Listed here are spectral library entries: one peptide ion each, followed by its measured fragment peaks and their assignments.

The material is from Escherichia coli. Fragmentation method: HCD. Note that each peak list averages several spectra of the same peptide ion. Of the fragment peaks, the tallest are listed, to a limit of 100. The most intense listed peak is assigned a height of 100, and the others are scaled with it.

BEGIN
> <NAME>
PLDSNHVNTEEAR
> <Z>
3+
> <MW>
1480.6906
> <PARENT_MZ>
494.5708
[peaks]
110.07:100 [imm H];
124.42:25;
124.45:11;
124.45:23;
124.46:22;
124.47:22;
124.47:43;
124.49:33;
124.49:66;
124.50:28;
124.50:93;
124.51:37;
124.52:67;
124.53:68;
124.53:35;
124.54:51;
124.56:34;
124.58:14;
129.10:11;
147.11:7;
158.09:9 [y1-NH3];
175.12:26 [y1];
183.15:80 [a2];
211.14:12 [b2];
246.16:42 [y2];
301.78:51;
326.17:6 [b3];
375.20:9 [y3];
426.17:8;
454.17:12 [internal-DSNH];
539.26:6;
605.29:18 [y5];
664.30:12 [b6];
702.30:8 [y6-NH3];
719.33:74 [y6];
818.40:36 [y7]
END
ID confidence: 99%